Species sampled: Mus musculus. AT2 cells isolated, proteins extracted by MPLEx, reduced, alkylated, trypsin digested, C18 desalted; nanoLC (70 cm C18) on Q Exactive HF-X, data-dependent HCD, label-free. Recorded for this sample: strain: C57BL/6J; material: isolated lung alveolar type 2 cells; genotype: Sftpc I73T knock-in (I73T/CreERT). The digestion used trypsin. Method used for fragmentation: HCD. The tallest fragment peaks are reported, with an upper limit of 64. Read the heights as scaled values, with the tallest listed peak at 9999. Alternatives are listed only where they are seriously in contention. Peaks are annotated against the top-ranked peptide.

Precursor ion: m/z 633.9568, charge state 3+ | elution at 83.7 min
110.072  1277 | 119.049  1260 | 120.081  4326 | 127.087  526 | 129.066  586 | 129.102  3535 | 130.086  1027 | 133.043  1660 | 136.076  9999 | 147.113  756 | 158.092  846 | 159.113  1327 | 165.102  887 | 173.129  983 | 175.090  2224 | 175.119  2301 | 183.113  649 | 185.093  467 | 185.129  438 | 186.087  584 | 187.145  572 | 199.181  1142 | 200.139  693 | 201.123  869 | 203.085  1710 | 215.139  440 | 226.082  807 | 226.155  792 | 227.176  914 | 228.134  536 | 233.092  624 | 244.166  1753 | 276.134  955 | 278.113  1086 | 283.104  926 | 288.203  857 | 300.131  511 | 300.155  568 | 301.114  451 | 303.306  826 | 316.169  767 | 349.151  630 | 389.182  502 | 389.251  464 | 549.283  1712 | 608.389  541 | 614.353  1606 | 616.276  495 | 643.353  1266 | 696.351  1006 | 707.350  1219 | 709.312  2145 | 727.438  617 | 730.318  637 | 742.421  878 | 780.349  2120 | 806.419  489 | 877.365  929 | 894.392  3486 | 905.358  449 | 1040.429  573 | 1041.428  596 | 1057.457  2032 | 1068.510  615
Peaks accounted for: y1 175.119 | y2 288.203 | y3 389.251 | y4 549.283 | y5 709.312 | y6 780.349 | y7 894.392 | y8 1057.457 | b2 203.085 | b3 316.169 | b6 616.276 | b7 730.318 | y1-NH3 158.092 | y7-NH3 877.365 | y8-NH3 1040.429 | a2 175.090 | int. AL 185.129 | int. GQ 186.087 | int. TL-CO 187.145 | int. NI-CO 200.139 | int. TL 215.139 | int. NI 228.134 | int. YN 278.113 | int. GQN 300.131 | int. ALD 300.155 | int. DGQ 301.114 | int. YNA 349.151 | immonium C(cam) 133.043 | immonium Y 136.076 | y8-NH3 isotope 1041.428
Leading candidate: MALDGQNIYNAC[Carbamidomethyl]C[Carbamidomethyl]TLR
Confidence in the match: very high, 99%
Other contenders: none
Mods: carbamidomethylation on C12 and carbamidomethylation on C13
Cleavages seen: 12 of 15
Taxon: Mus musculus